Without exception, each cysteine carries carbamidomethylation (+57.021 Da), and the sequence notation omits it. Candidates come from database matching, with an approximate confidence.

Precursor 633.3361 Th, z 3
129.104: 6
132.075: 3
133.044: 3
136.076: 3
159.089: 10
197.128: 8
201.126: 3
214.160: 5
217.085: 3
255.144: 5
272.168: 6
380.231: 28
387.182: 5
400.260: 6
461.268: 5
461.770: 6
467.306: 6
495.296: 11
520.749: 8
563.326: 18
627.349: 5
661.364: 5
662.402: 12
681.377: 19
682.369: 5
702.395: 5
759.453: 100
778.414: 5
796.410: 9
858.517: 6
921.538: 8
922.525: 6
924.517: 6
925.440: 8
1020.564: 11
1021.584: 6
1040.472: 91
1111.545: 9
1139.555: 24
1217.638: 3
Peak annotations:
272.168 → y2+
400.260 → y3+
563.326 → y4+
662.402 → y5+
759.453 → y6+
380.231 → y6++
858.517 → y7+
1217.638 → y10+
495.296 → b5+
681.377 → b6+
796.410 → b7+
925.440 → b8+
1040.472 → b9+
520.749 → b9++
1139.555 → b10+
255.144 → y2-NH3+
778.414 → b7-H2O+
467.306 → a5+
1111.545 → a10+
197.128 → internal VP
136.076 → imm(Y)
159.089 → imm(W)
Proposed sequence: GRPALWDEDVPVYKPR, secure, 99%
Elemental formula: C87H132N24O24; Precursor mass error: +1.0 ppm; Matched intensity: 81%; Bond coverage: 10 of 15; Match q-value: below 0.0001; From protein: Choline dehydrogenase (CHDH, A0A0B8RT34); Measured neutral mass: 1896.986 Da

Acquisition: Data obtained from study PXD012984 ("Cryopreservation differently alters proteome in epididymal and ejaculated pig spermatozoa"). The sample was prepared from Sus scrofa domesticus. Sperm pellets extracted in urea/thiourea/CHAPS buffer, cleaned by 1D SDS-PAGE, in-gel trypsin digestion; nanoLC C18 180 min gradient on TripleTOF 5600, data-dependent acquisition for the spectral library and SWATH for quantification. Sample conditions: material: spermatozoa. Proteins were cut into peptides with trypsin. MS/MS acquired on TripleTOF 5600.